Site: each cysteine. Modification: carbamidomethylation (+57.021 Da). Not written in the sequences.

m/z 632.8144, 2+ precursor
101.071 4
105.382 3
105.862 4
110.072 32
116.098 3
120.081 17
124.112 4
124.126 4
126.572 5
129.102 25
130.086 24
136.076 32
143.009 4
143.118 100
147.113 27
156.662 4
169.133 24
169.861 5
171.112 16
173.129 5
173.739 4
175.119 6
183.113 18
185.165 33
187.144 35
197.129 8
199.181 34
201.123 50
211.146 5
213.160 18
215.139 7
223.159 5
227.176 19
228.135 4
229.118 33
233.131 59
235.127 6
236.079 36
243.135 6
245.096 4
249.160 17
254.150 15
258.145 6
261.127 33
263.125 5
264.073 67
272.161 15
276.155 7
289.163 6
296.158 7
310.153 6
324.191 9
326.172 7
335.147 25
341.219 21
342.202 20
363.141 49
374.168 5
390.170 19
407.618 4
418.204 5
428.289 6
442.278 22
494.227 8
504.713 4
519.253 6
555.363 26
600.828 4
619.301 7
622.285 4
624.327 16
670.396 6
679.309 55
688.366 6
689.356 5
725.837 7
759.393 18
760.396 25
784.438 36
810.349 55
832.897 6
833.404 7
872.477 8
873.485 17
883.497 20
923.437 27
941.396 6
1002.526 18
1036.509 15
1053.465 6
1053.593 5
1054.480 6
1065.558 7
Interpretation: EVIIMGGASMEK, 90%
Calculated mass: 1263.6203 Da | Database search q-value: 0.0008 | Protein: Coenzyme A biosynthesis bifunctional protein CoaBC (coaBC, A0A438PW32) | Residues: 206-217 | Neutral mass: 1263.614 Da | Stretches of unproven order: E1-V2, G7-A8, S9-M10
Labelled peaks:
y1-H2O: 129.10
y1-NH3: 130.09
y1: 147.11
a2: 201.12
b2: 229.12
y2-H2O: 258.15
y2: 276.16
b3-H2O: 324.19
b3: 342.20
y3-NH3: 390.17
y4: 494.23
y6: 622.29
y7: 679.31
y8: 810.35
y9: 923.44
y10: 1036.51

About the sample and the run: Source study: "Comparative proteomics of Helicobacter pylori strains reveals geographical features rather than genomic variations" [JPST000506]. Recorded for this sample: organism: Helicobacter pylori. Digestion enzyme: trypsin.